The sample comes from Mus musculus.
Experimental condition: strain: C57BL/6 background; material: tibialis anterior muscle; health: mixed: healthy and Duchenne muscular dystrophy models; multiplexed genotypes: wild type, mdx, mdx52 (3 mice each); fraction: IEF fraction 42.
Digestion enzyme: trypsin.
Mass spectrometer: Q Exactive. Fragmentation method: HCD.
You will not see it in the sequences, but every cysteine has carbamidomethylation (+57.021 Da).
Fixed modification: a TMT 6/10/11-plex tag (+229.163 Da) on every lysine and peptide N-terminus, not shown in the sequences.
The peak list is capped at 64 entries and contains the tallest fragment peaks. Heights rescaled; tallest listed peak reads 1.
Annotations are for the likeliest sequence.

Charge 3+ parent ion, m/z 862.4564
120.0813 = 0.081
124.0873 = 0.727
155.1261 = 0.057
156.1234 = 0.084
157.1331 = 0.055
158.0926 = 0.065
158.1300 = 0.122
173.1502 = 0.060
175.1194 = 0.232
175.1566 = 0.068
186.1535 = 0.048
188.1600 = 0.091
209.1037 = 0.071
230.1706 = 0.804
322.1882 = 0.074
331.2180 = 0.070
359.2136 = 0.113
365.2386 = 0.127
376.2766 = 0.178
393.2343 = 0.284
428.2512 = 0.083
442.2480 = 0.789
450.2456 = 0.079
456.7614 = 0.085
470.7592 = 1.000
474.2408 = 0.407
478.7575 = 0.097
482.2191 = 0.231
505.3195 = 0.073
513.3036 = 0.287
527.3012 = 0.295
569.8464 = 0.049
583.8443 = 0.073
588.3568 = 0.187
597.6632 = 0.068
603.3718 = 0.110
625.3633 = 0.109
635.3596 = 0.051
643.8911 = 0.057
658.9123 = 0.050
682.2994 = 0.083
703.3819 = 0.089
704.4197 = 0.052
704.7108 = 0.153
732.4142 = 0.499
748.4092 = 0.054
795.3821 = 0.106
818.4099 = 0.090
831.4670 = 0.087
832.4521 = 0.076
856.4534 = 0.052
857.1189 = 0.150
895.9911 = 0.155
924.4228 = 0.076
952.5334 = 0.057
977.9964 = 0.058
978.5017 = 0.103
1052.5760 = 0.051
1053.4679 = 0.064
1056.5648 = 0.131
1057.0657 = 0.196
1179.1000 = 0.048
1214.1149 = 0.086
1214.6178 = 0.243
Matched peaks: tag ion (230.1706) | b2 (474.2408) | y1 (175.1194) | y3 (482.2191) | y14++ isotope (1057.0657) | b10++ (895.9911) | y14+++ (704.7108) | y14++ (1056.5648) | b1 (359.2136) | y6 (795.3821) | internal KSEE (703.3819) | b9++ (831.4670) | y5 (682.2994) | imm F (120.0813) | y7 (924.4228) | y2 (322.1882) | a1 (331.2180) | y1-NH3 (158.0926) | y8 (1053.4679) | b11++ (952.5334) | prec-H2O+++ (856.4534) | b13++ (1052.5760) | b6++ (658.9123)
Call: EDAKGKSEEELAECFR
Certainty: very strong
Modifications: only the fixed ones
Cleavages seen: 10 of 15
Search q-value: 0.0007
Source protein: Troponin C, skeletal muscle (Tnnc2, P20801)
Position in protein: 86-101
Organism: Mus musculus
Observed mass: 2584.347 Da
Stretches of unproven order: A3-K6, S7-E8, A12-E13